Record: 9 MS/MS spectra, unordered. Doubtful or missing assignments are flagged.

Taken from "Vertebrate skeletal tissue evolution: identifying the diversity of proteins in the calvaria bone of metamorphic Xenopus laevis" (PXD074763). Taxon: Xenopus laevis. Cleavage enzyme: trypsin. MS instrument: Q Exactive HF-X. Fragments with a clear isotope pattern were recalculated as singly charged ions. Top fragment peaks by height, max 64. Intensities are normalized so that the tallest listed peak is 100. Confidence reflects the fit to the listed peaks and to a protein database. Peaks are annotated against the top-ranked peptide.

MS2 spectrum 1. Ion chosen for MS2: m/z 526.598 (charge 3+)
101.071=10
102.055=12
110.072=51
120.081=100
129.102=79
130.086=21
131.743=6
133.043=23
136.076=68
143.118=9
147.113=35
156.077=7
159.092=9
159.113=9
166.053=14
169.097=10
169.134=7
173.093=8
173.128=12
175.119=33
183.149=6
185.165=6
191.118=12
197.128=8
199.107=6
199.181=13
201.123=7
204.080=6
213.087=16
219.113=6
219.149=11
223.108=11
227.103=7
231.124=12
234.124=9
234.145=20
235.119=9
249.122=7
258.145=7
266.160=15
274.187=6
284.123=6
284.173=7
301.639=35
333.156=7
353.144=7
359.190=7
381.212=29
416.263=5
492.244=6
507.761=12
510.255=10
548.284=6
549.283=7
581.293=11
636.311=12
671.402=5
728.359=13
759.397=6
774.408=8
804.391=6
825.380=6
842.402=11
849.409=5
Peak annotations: imm(E) 102.055, imm(H) 110.072, imm(F) 120.081, y1-H2O 129.102, y1-NH3 130.086, y1 147.113, y2 234.145, internal ASV 258.145, b2 266.160, internal PDA 284.123, internal NFA 333.156, b7-H2O++ 359.190, y3 381.212, y4-H2O 492.244, y4 510.255, b5 549.283, y5 581.293, b6 636.311, y6 728.359, y7-NH3 825.380, y7 842.402, b8 849.409
Sequences that fit:
- KHPDASVNFAEFSK via the M+1 peak, probability 0.99
Intensity explained: 50% | Measured neutral mass: 1576.772 Da (M+1 peak)

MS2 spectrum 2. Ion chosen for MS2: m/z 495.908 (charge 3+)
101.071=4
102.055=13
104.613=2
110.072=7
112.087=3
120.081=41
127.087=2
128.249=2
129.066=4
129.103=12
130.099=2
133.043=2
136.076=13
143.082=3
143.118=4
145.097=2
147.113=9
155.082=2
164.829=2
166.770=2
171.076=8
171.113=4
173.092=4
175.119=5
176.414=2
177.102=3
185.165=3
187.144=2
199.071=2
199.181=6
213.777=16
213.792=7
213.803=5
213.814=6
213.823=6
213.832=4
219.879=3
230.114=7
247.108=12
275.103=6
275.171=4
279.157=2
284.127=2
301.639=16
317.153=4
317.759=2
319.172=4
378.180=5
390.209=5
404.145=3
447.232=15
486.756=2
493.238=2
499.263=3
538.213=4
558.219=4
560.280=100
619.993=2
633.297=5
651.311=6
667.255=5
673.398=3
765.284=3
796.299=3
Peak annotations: a2 101.071, imm(R-NH3) 112.087, imm(F) 120.081, internal GP-CO 127.087, b2 129.066, internal P[Oxidation]G-CO 143.082, internal AT-CO 145.097, internal GP 155.082, internal P[Oxidation]G 171.076, internal AT 173.092, y1 175.119, internal GAT 230.114, y3 319.172, b5-H2O 378.180, y4 390.209, y5 447.232, b6 493.238, y6 560.280
Sequences that fit:
- GAP[Oxidation]GPPGATGFP[Oxidation]GASGR, probability 0.25
- GAPGPP[Oxidation]GATGFP[Oxidation]GASGR, probability 0.10
- anything else, probability 0.65
The doubt is over which residue is modified.
Measured neutral mass: 1484.702 Da

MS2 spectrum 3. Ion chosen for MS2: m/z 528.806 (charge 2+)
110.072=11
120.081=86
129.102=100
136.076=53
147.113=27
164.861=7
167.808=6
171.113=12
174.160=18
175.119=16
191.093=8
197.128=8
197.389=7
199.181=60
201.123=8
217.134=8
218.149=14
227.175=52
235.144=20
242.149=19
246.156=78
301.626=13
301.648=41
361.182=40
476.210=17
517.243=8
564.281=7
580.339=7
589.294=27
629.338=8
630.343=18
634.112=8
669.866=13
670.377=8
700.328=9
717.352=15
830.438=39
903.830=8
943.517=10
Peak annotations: y1 175.119, a2 199.181, b2 227.175, y2 246.156, y3 361.182, y4 476.210, y5 589.294, y6-NH3 700.328, y6 717.352, y7 830.438, y8 943.517
Sequences that fit:
- ILLQIDN[Deamidated]AR, probability 0.90
- LLLQIDN[Deamidated]AR, probability 0.05
The I/L forms fit the peaks equally well.
Intensity explained: 40% | Measured neutral mass: 1055.597 Da

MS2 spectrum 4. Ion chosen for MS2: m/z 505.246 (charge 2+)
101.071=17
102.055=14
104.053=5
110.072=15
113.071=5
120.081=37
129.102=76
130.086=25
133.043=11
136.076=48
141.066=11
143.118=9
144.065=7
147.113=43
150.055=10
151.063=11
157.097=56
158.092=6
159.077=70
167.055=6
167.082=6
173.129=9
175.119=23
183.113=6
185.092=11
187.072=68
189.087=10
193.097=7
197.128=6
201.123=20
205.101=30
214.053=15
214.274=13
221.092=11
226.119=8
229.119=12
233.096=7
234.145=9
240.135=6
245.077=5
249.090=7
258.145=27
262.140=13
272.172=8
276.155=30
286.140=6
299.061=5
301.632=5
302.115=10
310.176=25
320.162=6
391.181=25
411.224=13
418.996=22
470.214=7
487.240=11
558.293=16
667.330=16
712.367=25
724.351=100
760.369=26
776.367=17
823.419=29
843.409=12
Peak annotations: none
Sequences that fit: unknown
Measured neutral mass: 1008.477 Da

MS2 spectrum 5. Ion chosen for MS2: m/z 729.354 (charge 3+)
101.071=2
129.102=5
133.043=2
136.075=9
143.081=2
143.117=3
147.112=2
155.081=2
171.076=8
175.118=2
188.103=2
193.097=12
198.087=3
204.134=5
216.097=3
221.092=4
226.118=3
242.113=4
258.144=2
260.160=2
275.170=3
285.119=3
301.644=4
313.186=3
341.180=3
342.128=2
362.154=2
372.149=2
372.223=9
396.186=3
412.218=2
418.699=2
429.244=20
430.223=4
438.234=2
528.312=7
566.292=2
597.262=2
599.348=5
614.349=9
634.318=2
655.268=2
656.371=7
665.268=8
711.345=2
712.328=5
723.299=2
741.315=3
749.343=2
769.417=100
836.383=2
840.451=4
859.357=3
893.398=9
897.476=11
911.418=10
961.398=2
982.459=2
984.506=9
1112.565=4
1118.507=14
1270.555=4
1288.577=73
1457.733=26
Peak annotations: y1-H2O 129.102, imm(Y) 136.075, internal P[Oxidation]G-CO 143.081, y1 147.112, internal GP 155.081, internal P[Oxidation]G 171.076, a2 193.097, internal AGS-H2O 198.087, y2 204.134, internal AGS 216.097, b2 221.092, internal GPA 226.118, internal SGP 242.113, y3-NH3 258.144, y3 275.170, internal P[Oxidation]GN 285.119, internal P[Oxidation]GAV 341.180, internal P[Oxidation]GNS 372.149, y4 372.223, y5-NH3 412.218, y5 429.244, y6 528.312, y7 599.348, y8 656.371, y9 769.417, y10 840.451, y11 897.476, b11 961.398, y12 984.506, y14 1112.565
Sequences that fit:
- GYP[Oxidation]GNSGPAGSLGASGAP[Oxidation]GAVGPAGK, probability 0.60
- anything else, probability 0.40
Measured neutral mass: 2185.040 Da

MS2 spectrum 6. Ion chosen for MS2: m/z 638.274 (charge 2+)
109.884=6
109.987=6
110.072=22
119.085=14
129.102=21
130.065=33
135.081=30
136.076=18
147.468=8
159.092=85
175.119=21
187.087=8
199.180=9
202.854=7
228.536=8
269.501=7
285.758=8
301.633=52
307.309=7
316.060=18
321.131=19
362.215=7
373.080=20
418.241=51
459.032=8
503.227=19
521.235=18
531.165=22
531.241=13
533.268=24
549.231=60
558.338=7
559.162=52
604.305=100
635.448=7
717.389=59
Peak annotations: imm(W) 159.092, y1 175.119, b3 316.060, b4 373.080, y4 418.241, a5 531.165, y5 533.268, b5 559.162, y6 604.305, y7 717.389
Sequences that fit:
- C[Pyro-carbamidomethyl]DGGWLADGSVR, probability 0.70
- anything else, probability 0.30
Measured neutral mass: 1274.533 Da

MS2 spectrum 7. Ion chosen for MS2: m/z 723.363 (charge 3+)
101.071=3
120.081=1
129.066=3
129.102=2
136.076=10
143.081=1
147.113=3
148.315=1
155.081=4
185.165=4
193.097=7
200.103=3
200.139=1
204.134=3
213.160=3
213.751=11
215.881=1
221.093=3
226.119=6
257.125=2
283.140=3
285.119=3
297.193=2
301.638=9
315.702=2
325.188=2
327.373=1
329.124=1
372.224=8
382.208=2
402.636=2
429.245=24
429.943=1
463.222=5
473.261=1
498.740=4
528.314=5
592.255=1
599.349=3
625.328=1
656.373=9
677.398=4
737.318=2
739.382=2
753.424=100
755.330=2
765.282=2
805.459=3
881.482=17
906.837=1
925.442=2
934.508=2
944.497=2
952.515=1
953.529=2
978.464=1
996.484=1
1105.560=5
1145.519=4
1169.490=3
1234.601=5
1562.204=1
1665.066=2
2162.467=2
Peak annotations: internal AG-CO 101.071, internal AG 129.066, y1-H2O 129.102, imm(Y) 136.076, internal AA 143.081, y1 147.113, internal GP 155.081, a2 193.097, internal GAA 200.103, y2 204.134, b2 221.093, internal GPA 226.119, internal GAAG 257.125, internal GPAG 283.140, internal P[Oxidation]GN 285.119, internal PGAV 325.188, y4 372.224, internal PGAVG 382.208, y5 429.245, y6 528.314, y7 599.349, y8 656.373, y9 753.424, y11 881.482, y12 952.515, b13 1145.519
Sequences that fit:
- GYP[Oxidation]GNTGPAGSLGAAGAPGAVGPAGK, probability 0.30
- anything else, probability 0.70
Measured neutral mass: 2167.067 Da

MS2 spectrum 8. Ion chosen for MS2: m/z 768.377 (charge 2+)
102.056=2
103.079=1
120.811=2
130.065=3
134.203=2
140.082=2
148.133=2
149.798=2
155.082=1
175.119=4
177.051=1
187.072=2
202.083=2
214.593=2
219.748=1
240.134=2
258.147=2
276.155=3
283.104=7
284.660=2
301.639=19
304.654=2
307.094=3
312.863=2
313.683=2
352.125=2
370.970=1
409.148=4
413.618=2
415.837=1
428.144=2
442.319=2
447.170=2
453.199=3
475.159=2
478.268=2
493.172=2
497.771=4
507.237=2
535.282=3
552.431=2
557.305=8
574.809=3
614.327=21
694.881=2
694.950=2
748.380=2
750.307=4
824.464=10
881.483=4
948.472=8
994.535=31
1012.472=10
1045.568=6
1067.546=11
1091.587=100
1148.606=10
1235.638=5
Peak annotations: a1 102.056, internal GP 155.082, y1 175.119, b2 187.072, internal NS 202.083, b3-H2O 283.104, b5-NH3 428.144, internal PP[Oxidation]GPI 478.268, y10++ 497.771, y5 557.305, y12++ 574.809, y6 614.327, y8 824.464, y9 881.483, y10 994.535, y11 1091.587, y12 1148.606, y13 1235.638
Sequences that fit:
- EGNSGPP[Oxidation]GPIGP[Oxidation]P[Oxidation]GVR, probability 0.75
- anything else, probability 0.25
Measured neutral mass: 1534.739 Da

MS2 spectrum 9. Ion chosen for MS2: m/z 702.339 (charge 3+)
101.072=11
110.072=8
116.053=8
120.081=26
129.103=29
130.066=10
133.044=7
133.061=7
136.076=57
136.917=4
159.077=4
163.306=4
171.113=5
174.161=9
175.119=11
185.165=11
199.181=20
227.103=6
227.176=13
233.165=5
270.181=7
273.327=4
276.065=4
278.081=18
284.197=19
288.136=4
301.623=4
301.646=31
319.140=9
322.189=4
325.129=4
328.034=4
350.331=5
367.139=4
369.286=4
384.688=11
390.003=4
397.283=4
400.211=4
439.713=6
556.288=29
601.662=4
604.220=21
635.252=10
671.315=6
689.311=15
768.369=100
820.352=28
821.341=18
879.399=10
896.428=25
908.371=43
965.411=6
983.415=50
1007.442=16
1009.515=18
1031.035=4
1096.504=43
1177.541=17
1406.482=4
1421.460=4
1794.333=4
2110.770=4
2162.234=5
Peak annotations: imm(Q) 101.072, imm(F) 120.081, imm(Y) 136.076, y1 175.119, internal LI-CO 199.181, internal LI 227.176, y2 322.189, y6++ 384.688, y7-H2O++ 439.713, y4 556.288, y5 671.315, b7 689.311, y6 768.369, b8 820.352, y7-NH3 879.399, y7 896.428, b9-H2O 965.411, b9 983.415, y8 1009.515, b10 1096.504
Sequences that fit:
- KGGETSEMYLIQPDSFFR, probability 0.99
Intensity explained: 55% | Measured neutral mass: 2103.995 Da